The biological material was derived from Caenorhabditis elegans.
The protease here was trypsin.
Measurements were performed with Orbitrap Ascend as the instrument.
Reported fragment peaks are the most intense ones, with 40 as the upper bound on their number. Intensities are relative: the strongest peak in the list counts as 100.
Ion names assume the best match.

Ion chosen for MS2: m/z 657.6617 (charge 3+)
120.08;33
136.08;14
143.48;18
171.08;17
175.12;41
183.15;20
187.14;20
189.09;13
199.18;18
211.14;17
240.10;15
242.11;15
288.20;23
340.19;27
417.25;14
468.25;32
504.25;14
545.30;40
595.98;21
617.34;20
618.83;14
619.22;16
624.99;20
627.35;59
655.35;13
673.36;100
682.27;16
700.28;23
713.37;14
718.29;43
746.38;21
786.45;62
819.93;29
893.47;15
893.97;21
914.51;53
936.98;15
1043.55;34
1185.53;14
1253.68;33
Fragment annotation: b2-H2O = 171.08, y1 = 175.12, int. PL-CO = 183.15, b2 = 189.09, int. PL = 211.14, b3-H2O = 242.11, y2 = 288.20, int. PLE = 340.19, y3 = 417.25, int. PLEQ = 468.25, y4 = 545.30, y10-NH3++ = 618.83, b6 = 619.22, y10++ = 627.35, y5-H2O = 655.35, y5 = 673.36, b7-H2O = 700.28, b7 = 718.29, y6 = 786.45, y7 = 914.51, y8 = 1043.55, b11 = 1185.53, y10 = 1253.68
Match: STAEDDVPLEQIQQEIR, probability 0.99
Mods: none
Molecular formula: C82H135N23O33
Calculated mass: 1969.9593 Da
Share of listed intensity explained: 69%
Cleavages seen: 11 of 16
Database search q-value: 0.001
Specificity: one end was not made by the enzyme